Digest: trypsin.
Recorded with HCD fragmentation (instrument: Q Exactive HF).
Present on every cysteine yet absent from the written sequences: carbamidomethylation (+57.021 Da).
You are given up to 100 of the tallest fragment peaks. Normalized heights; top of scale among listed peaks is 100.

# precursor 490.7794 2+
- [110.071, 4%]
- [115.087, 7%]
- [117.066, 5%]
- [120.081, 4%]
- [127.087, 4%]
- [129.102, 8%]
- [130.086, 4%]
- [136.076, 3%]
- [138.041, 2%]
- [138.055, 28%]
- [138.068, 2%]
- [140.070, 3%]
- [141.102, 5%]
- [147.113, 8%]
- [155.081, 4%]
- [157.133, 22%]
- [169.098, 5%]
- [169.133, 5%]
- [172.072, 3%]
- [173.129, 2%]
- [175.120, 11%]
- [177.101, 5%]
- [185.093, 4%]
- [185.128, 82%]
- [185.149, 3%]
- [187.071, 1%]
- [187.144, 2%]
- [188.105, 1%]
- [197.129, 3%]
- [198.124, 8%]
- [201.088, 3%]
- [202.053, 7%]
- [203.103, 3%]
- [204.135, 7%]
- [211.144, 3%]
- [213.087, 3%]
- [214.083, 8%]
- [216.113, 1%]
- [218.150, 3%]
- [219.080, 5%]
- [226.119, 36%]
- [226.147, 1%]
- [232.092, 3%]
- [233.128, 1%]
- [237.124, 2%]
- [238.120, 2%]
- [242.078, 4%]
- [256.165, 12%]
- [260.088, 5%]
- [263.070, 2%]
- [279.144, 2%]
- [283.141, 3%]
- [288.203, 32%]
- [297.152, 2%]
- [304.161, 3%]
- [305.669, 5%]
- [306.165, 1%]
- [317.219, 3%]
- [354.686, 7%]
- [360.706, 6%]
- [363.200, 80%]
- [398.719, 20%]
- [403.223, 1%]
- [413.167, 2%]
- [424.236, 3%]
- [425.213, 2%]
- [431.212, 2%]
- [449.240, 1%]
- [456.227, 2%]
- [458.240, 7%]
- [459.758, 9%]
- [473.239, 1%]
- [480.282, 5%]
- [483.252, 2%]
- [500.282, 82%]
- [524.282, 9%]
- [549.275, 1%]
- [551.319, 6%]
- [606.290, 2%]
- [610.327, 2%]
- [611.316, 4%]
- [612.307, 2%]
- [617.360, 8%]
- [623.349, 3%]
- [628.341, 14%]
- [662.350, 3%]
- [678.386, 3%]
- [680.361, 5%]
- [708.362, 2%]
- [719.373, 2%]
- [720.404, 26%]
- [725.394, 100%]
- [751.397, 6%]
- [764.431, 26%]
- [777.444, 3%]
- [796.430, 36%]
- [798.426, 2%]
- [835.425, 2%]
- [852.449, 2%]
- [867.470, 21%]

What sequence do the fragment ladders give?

Precursor: m/z 490.7794; charge: 2+; neutral mass: 979.544 Da.

From a start of water plus a proton (19.018), the y ions read from the C-terminal end:
y1 175.120: +156.102 = R
y2 304.161: +129.041 = E
y4 500.282: +196.121 = a mass that would fit P + V
y5 628.341: +128.059 = Q
y6 725.394: +97.053 = P
y7 796.430: +71.036 = A
y8 867.470: +71.040 = A
Beyond the last y ion, up to the whole peptide (MH+): 113.08 = L/I

Reading the b ions from the N-terminus, with a proton (1.007) as the start:
b2 185.128: +184.121 = a mass that would fit A + L/I
b3 256.165: +71.037 = A

Together the steps give LAAPQ{196.121}ER, with each open stretch written as its mass. L = Leu or Ile.

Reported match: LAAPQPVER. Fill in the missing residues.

PV weighs 196.121, for the gap of 196.121.
The peptide's calculated mass is 979.545 Da.

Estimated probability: 99%
Annotation: 175.120 (y1); 304.161 (y2); 500.282 (y4); 628.341 (y5); 725.394 (y6); 363.200 (y6 2+); 796.430 (y7); 398.719 (y7 2+); 867.470 (y8); 185.128 (b2); 256.165 (b3); 483.252 (y4-NH3); 610.327 (y5-H2O); 611.316 (y5-NH3); 305.669 (y5-H2O 2+); 306.165 (y5-NH3 2+); 708.362 (y6-NH3); 354.686 (y6-NH3 2+); 157.133 (a2); 141.102 (internal-AP-CO); 169.098 (internal-AP); 169.133 (internal-PV-CO); 197.129 (internal-PV); 198.124 (internal-PQ-CO); 226.119 (internal-PQ)
Probably co-isolated: ETAEAYLGK, charge 2, m/z 491.25; its peaks: 147.113 (y1); 204.135 (y2); 317.219 (y3); 480.282 (y4); 551.319 (y5); 680.361 (y6); 751.397 (y7); 852.449 (y8)